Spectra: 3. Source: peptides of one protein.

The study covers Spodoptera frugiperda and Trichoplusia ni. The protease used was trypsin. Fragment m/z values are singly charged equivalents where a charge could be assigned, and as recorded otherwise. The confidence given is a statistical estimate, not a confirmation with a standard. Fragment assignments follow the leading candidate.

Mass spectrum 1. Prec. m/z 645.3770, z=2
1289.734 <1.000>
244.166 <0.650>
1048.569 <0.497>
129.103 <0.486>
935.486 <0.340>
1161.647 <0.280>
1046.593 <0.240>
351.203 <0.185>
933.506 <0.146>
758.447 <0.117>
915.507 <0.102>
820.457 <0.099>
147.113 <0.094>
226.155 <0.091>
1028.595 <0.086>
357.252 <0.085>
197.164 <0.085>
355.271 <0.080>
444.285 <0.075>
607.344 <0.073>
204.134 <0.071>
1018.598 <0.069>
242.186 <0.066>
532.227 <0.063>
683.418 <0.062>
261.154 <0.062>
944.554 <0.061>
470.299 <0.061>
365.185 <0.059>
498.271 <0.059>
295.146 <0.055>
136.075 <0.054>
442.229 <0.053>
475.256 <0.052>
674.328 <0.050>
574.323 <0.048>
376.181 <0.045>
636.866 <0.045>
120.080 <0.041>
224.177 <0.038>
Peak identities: 147.113 y1, 244.166 y2, 357.252 y3, 444.285 y4, 607.344 y5, 820.457 y7, 935.486 y8, 1048.569 y9, 1161.647 y10, 242.186 b2, 355.271 b3, 470.299 b4, 683.418 b6, 933.506 b8, 1046.593 b9, 129.103 y1-H2O, 226.155 y2-H2O, 224.177 b2-H2O, 915.507 b8-H2O, 1018.598 a9, 636.866 p-NH3 2+, 442.229 internal IDNV, 136.075 immonium Y
Peptide call: KLIDNVYSLPK (99%)

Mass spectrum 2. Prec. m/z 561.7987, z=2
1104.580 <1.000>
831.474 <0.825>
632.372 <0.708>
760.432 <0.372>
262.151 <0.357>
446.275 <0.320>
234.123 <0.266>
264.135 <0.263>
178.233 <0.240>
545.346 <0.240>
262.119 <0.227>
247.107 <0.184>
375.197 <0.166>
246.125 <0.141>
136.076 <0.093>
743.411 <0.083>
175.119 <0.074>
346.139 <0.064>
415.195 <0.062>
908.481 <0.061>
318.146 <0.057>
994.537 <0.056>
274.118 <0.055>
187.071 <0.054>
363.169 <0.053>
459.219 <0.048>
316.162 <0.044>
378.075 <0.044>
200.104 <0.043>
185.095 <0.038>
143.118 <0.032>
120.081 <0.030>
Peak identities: 175.119 y1, 262.151 y2, 446.275 y4, 545.346 y5, 632.372 y6, 760.432 y7, 831.474 y8, 994.537 y9, 363.169 b3, 743.411 y7-NH3, 274.118 b2-H2O, 346.139 b3-NH3, 264.135 a2, 200.104 internal AQ, 136.076 immonium Y
Peptide call: QYAQSVAISR (99%)

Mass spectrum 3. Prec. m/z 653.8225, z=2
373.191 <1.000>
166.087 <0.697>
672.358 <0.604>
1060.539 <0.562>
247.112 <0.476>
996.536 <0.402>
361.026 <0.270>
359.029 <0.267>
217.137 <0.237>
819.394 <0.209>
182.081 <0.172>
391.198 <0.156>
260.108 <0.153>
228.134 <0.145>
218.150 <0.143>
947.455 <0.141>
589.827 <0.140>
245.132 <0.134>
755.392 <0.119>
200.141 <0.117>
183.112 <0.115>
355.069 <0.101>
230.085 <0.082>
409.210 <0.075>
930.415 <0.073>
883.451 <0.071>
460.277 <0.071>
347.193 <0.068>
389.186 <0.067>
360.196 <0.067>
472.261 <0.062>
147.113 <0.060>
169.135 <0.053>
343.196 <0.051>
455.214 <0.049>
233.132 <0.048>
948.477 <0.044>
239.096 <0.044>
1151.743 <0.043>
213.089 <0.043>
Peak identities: 147.113 y1, 218.150 y2, 347.193 y3, 460.277 y4, 672.358 y6, 819.394 y7, 947.455 y8, 1060.539 y9, 247.112 b2, 360.196 b3, 200.141 y2-H2O, 755.392 y7-CH4SO, 883.451 y8-CH4SO, 996.536 y9-CH4SO, 183.112 b2-CH4SO, 389.186 internal M[Oxidation]LQ, 455.214 internal PDLE
Peptide call: VM[Oxidation]LQM[Oxidation]PDLEAK (99%)

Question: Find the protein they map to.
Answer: glutathione transferase (LOC113497263, A0A7E5VWQ0, Trichoplusia ni).

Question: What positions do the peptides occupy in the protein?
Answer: QYAQSVAISR (61-70), VMLQMPDLEAK (166-176), KLIDNVYSLPK (182-192).

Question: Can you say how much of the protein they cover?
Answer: 32/205 residues (16%).